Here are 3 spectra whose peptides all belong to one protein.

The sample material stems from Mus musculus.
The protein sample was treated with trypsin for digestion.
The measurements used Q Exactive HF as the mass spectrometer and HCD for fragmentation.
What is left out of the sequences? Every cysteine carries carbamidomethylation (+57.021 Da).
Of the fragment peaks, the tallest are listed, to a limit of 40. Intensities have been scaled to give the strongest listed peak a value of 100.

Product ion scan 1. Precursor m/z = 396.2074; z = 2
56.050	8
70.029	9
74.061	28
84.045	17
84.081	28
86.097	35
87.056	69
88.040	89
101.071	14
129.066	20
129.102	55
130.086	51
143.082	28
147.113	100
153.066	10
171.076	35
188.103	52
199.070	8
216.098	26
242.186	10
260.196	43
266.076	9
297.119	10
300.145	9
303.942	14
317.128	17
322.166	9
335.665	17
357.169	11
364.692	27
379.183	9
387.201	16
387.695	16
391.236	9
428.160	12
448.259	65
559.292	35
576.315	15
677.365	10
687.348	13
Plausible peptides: {"NTQGMLK": "99%"}
Ions assigned: immonium T (74.061); immonium Q-NH3 (84.045); immonium K-NH3 (84.081); immonium L/I (86.097); a1 (87.056); immonium Q (101.071); y1-H2O (129.102); y1-NH3 (130.086); y1 (147.113); a2 (188.103); b2-NH3 (199.070); b2 (216.098); y2-H2O (242.186); y2 (260.196); int QGM (317.128); prec-H2O++ (387.201); prec-NH3++ (387.695); y3 (391.236); y4 (448.259); y5-NH3 (559.292); y5 (576.315); y6 (677.365)

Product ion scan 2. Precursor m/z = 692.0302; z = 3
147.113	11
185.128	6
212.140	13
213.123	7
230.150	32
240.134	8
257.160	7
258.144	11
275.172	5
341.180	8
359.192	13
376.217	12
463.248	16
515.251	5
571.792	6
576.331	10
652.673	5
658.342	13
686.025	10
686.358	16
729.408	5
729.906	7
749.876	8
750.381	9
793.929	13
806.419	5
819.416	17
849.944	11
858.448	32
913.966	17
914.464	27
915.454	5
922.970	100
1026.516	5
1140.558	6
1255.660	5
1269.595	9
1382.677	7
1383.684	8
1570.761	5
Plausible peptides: {"TKEEEQQRLINELSTQK": "99%"}
Ions assigned: y1 (147.113); b2-H2O (212.140); b2-NH3 (213.123); b2 (230.150); y2-H2O (257.160); y2-NH3 (258.144); y2 (275.172); b3-H2O (341.180); b3 (359.192); y3 (376.217); y4 (463.248); b8++ (515.251); b9++ (571.792); y5 (576.331); y16+++ (658.342); prec-H2O+++ (686.025); prec-NH3+++ (686.358); y12++ (729.408); y12++ iso1 (729.906); b12++ (749.876); b12++ iso1 (750.381); y13++ (793.929); b13++ (806.419); y7 (819.416); b14++ (849.944); y14++ (858.448); y15-H2O++ (913.966); y15-NH3++ (914.464); y15++ (922.970); b10 (1255.660)

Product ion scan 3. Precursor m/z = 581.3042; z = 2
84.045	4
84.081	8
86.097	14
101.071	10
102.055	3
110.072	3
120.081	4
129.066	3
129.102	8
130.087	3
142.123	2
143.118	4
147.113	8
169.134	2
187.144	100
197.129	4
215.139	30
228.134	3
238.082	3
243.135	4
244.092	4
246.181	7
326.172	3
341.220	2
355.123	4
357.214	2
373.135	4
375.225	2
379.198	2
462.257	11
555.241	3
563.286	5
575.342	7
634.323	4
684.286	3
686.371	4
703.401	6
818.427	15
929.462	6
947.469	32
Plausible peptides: {"TLEDQLSEVK": "99%"}
Ions assigned: immonium E-H2O (84.045); immonium K-NH3 (84.081); immonium L/I (86.097); immonium Q (101.071); immonium E (102.055); y1-H2O (129.102); y1-NH3 (130.087); y1 (147.113); a2 (187.144); b2-H2O (197.129); b2 (215.139); int LE (243.135); int DQ (244.092); y2 (246.181); b3-H2O (326.172); int EDQ-H2O (355.123); y3-H2O (357.214); int EDQ (373.135); y3 (375.225); y4 (462.257); y5 (575.342); y6-NH3 (686.371); y6 (703.401); y7 (818.427); y8-H2O (929.462); y8 (947.469)

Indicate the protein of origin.
Myosin-4 (Myh4, Q5SX39).